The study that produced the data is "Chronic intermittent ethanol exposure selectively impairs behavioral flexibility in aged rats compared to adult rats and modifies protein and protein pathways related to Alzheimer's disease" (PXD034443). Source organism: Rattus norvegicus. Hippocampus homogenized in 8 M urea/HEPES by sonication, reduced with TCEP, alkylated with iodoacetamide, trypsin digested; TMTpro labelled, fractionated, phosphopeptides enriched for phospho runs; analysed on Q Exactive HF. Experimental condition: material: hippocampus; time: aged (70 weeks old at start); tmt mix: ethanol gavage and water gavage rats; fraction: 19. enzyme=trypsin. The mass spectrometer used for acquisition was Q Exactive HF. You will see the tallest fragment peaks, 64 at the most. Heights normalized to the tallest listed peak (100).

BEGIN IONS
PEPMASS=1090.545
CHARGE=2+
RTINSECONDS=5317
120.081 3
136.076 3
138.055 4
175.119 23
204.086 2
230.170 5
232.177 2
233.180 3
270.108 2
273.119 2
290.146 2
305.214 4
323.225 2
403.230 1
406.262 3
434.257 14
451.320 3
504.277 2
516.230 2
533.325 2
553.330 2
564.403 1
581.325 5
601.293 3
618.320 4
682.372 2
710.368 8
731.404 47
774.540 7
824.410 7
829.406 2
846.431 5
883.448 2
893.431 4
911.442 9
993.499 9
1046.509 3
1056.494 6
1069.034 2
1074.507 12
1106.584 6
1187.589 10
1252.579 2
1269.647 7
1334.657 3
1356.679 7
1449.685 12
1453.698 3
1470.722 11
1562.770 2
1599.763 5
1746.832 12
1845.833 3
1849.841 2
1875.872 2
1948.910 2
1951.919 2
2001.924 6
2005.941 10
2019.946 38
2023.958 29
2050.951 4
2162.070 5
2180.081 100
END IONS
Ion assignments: y1 175.119, y2 290.146, y3 403.230, y4 504.277, y5 618.320, y6 731.404, y7 846.431, y8 993.499, y9 1106.584, y10 1269.647, y11 1356.679, y12 1470.722, y13 1599.763, y14 1746.832, b1 434.257, b2 581.325, b3 710.368, b4 824.410, b5 911.442, b6 1074.507, b7 1187.589, b8 1334.657, b9 1449.685, b10 1562.770, y2-NH3 273.119, y5-NH3 601.293, y7-NH3 829.406, y12-NH3 1453.698, b5-H2O 893.431, b6-H2O 1056.494, a1 406.262, a2 553.330, a3 682.372, a5 883.448, a6 1046.509, precursor 2180.081, F immonium 120.081, Y immonium 136.076, intact tag 305.214
ID: (+304.21)-EFENSYIFDINTIDR
Certainty: firm
PTMs: a TMTpro tag on the N-terminus
Molecular formula: C92[13C]7H147N21[15N]2O32
Calculated monoisotopic mass: 2179.0758 Da
Measured neutral mass: 2179.075 Da